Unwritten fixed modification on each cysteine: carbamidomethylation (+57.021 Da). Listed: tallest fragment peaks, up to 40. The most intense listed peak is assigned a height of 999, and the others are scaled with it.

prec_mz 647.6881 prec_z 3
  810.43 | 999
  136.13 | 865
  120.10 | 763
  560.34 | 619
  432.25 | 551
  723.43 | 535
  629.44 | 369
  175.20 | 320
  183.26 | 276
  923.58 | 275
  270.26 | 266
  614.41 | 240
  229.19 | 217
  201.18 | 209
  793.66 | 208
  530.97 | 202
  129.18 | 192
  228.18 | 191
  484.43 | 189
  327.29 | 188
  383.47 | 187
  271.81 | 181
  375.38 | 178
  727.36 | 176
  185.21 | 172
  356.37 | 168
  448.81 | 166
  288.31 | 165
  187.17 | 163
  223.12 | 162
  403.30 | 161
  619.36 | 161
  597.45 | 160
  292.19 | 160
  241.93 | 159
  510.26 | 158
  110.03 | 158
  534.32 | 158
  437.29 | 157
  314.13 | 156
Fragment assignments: y1 = 175.20, y2 = 288.31, y3 = 375.38, y4 = 432.25, y5 = 560.34, y6 = 723.43, y7 = 810.43, y8 = 923.58, b6 = 614.41, b7 = 727.36, b6-NH3 = 597.45, y2-H2O or b3-H2O = 270.26, F immonium = 120.10, Y immonium = 136.13
Top hit: SSLLNVLSGFLSYQGSLR
Match confidence: 99%
PTMs: none
Elemental formula: C87H141N23O27
Monoisotopic mass: 1940.0367 Da
Precursor mass error: +3.0 ppm
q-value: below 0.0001
Observed mass: 1940.042 Da
Order taken from the database: S1-V6, S8-F10

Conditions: The origin of the sample is Salmonella phage SPN3US. Recorded for this sample: material: cells; medium: M9CA medium with glucose. The proteins underwent trypsin digestion. Which instrument? Orbitrap Fusion Lumos. Fragment masses are of low resolution, good to about 0.5 m/z.